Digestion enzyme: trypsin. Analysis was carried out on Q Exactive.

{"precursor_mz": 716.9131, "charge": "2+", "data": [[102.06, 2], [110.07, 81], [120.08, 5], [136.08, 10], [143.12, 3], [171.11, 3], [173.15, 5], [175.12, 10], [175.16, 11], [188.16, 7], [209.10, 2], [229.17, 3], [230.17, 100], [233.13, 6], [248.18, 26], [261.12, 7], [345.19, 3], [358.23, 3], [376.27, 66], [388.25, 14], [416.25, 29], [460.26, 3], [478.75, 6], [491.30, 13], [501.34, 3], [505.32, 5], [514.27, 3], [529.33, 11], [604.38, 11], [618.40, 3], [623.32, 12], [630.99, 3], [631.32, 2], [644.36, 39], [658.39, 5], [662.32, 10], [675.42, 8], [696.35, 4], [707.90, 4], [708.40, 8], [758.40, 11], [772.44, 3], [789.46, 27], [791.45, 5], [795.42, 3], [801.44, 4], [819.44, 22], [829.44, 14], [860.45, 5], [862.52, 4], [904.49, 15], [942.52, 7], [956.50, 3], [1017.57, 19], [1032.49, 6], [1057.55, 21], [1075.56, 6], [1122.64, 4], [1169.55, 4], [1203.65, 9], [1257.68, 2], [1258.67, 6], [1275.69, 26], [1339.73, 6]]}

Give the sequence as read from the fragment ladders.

The precursor has m/z 716.9131 and charge 2+, which gives a neutral mass of 1431.812 Da.

y ladder as read from the C-terminus, with water plus a proton (19.018) as the base:
y1 376.27: +357.25 = K(+229.16)
y2 491.30: +115.03 = D
y3 604.38: +113.08 = L/I
y4 675.42: +71.04 = A
y5 789.46: +114.04 = N
y6 904.49: +115.03 = D
y7 1017.57: +113.08 = L/I
Step from the final y ion to the whole peptide (MH+): 415.25 = W with the terminal +229.16

For the b series, read from the N-terminus and start from a proton (1.007):
b1 416.25: +415.24 = W with the terminal +229.16
b2 529.33: +113.08 = L/I
b3 644.36: +115.03 = D
b4 758.40: +114.04 = N
b5 829.44: +71.04 = A
b6 942.52: +113.08 = L/I
b7 1057.55: +115.03 = D
(MH+ - H2O) less the final b ion: 357.26 = K(+229.16)

The spectrum is assigned to (+229.16)-WLDNALDK(+229.16), calculated mass 1431.813 Da. These steps cannot tell L from I.

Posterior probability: 0.99
Fragment annotation:
230.17: tag ion
376.27: y1
388.25: a1
416.25: b1
491.30: y2
501.34: a2
529.33: b2
604.38: y3
644.36: b3
675.42: y4
707.90: precursor-H2O++
708.40: precursor-NH3++
758.40: b4
772.44: y5-NH3
789.46: y5
801.44: a5
829.44: b5
904.49: y6
942.52: b6
1017.57: y7
1057.55: b7